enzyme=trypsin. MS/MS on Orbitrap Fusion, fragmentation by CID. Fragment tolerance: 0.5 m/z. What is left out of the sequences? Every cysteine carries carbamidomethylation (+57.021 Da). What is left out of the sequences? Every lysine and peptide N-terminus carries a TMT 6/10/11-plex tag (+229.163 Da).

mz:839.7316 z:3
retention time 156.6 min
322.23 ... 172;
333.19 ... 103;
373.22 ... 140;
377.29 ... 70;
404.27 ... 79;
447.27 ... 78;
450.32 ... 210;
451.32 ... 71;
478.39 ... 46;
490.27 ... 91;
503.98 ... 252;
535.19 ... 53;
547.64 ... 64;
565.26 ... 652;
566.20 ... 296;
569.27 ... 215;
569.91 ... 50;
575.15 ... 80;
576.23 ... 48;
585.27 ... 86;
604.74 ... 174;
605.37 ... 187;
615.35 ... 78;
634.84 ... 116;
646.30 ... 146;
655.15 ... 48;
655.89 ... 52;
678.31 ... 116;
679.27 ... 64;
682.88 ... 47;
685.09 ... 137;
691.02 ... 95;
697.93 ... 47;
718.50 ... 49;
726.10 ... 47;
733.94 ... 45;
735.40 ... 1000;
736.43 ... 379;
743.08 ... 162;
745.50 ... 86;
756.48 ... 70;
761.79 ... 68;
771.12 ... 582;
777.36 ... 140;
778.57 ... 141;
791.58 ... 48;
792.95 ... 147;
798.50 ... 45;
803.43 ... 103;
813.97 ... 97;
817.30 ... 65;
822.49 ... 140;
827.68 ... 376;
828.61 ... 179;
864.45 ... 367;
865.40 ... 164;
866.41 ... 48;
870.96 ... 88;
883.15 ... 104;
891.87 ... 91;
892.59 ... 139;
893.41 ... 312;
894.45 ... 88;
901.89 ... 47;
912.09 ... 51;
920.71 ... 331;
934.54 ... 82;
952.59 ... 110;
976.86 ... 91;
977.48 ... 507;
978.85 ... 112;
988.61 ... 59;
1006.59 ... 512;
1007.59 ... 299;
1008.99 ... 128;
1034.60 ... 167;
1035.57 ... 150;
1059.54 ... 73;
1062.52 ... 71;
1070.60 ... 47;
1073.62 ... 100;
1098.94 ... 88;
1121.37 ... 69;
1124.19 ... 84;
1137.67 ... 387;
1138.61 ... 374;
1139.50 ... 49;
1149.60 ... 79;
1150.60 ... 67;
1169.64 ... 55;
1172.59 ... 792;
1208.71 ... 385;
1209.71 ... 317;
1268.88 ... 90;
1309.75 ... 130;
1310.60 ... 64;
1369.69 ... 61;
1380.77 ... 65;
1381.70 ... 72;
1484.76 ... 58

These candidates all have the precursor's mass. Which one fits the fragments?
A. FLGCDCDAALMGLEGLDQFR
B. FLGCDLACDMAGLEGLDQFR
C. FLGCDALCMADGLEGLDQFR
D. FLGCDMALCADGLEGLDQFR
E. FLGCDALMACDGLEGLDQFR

E: FLGCDALMACDGLEGLDQFR.

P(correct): 99%
Marked peaks:
322.23: y2
377.29: b1
450.32: y3
451.32: y3 M+1
490.27: b2
503.98: b7 2+
565.26: y4
566.20: y4 M+1
646.30: y11-H2O 2+
678.31: y5
679.27: y5 M+1
685.09: b10 2+
691.02: y12 2+
735.40: y6
736.43: y6 M+1
756.48: y13 2+
771.12: b12 2+
822.49: b5
827.68: b13 2+
864.45: y7
865.40: y7 M+1
883.15: b14-H2O 2+
891.87: b14 2+
893.41: b6
894.45: b6 M+1
920.71: b15 2+
976.86: b16 2+ or y17-H2O 2+
977.48: y8
988.61: b7-H2O
1006.59: b7
1007.59: b7 M+1
1034.60: y9
1137.67: b8
1149.60: y10
1150.60: y10 M+1
1208.71: b9
1209.71: b9 M+1
1309.75: y11
1310.60: y11 M+1
1380.77: y12